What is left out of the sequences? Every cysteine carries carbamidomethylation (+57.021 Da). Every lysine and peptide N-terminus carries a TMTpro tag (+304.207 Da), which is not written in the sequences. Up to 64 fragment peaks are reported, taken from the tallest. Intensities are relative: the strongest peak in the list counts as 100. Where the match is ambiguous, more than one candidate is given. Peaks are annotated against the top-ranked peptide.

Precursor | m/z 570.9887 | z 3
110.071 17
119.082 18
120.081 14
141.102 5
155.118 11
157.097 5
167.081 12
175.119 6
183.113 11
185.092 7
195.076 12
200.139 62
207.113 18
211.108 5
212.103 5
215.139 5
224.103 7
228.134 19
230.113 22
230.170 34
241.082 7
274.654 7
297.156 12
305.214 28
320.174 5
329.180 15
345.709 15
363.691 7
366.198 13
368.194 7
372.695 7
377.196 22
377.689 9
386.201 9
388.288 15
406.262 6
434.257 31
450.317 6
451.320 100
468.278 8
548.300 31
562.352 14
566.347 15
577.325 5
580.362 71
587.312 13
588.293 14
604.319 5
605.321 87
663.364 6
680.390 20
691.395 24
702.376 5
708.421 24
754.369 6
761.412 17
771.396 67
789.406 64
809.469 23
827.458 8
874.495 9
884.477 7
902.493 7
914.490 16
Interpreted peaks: y1 451.320 | y2 580.362 | y3 708.421 | y4 809.469 | b1 434.257 | b2 548.300 | b3 605.321 | b4 702.376 | b5 789.406 | b6 902.493 | y2-H2O 562.352 | y3-NH3 691.395 | y3-H2O^2 345.709 | b3-H2O 587.312 | b3-NH3 588.293 | b5-H2O 771.396 | b6-H2O 884.477 | a1 406.262 | a3 577.325 | a5 761.412 | a6 874.495 | int PS-CO 157.097 | int PS-H2O 167.081 | int PS 185.092 | int TQ-H2O 212.103 | int IT 215.139 | int TQ 230.113 | whole tag 305.214
Leading candidate: ENGPSITQEK
Conf.: almost certain
Modifications: only the fixed ones
Monoisotopic mass: 1709.9445 Da
Precursor mass error: -0.1 ppm
Backbone bonds with an ion: 9 of 9
From protein: Filamin-A-interacting protein 1 (FILIP1, Q7Z7B0)
Location: 877-886
Taxon: Homo sapiens
Residues whose order the peaks leave open: none

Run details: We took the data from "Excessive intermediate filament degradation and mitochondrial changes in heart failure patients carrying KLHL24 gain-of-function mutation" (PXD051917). Taxon: Homo sapiens. Cardiomyocytes were lysed in SDS, reduced, alkylated, digested with trypsin, labelled with TMTpro, pooled and split into 20 high-pH fractions. FFPE heart tissue was digested label-free. Both were run on nanoLC C18 with Orbitrap Exploris 480 DDA. Enzyme used for proteolysis: trypsin. Tandem mass spectra were obtained on Orbitrap Exploris 480 by means of HCD fragmentation.